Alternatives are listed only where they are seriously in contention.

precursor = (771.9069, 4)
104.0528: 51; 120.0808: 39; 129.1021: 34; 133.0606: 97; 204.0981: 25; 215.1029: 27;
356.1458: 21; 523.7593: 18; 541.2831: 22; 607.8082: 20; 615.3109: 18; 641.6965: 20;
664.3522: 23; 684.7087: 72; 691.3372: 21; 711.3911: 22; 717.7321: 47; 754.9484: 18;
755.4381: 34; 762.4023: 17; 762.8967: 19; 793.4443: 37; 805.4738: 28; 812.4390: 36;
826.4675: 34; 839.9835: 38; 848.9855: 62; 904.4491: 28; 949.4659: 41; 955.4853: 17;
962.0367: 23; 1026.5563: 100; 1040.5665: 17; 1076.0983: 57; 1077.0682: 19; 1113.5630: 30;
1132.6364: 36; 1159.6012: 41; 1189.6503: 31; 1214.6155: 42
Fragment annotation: 133.0606 [y1+] | 204.0981 [y2+] | 615.3109 [b5+] | 754.9484 [b14++] | 805.4738 [b15++] | 848.9855 [b16++] | 962.0367 [b18++] | 641.6965 [b18+++] | 1026.5563 [b19++] | 684.7087 [b19+++] | 1076.0983 [b20++] | 717.7321 [b20+++] | 1132.6364 [b21++] | 755.4381 [b21+++] | 1189.6503 [b22++] | 793.4443 [b22+++] | 826.4675 [b23+++] | 839.9835 [b16-H2O++] | 356.1458 [internal-PEE] | 104.0528 [Imm-M]
Peptide call: TLREDGVRKVLAGLTSPEEVLNVTMGDAN, 0.90
Calculated monoisotopic mass: 3083.5921 Da
Explained intensity: 61%
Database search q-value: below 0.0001
Protein match: Type II secretion system protein E (Amuc_1586, B2ULL9)
Protein positions: 518-546

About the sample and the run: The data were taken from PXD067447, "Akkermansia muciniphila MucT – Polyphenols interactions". Taxonomy: Akkermansia muciniphila ATCC BAA-835. Experimental condition: strain: MucT (ATCC BAA-835); material: cells; medium: basal medium; treatment: vehicle control; time: 21 h. Enzymatic digestion was performed using trypsin. Fragmentation by HCD; spectra measured on Orbitrap Exploris 480.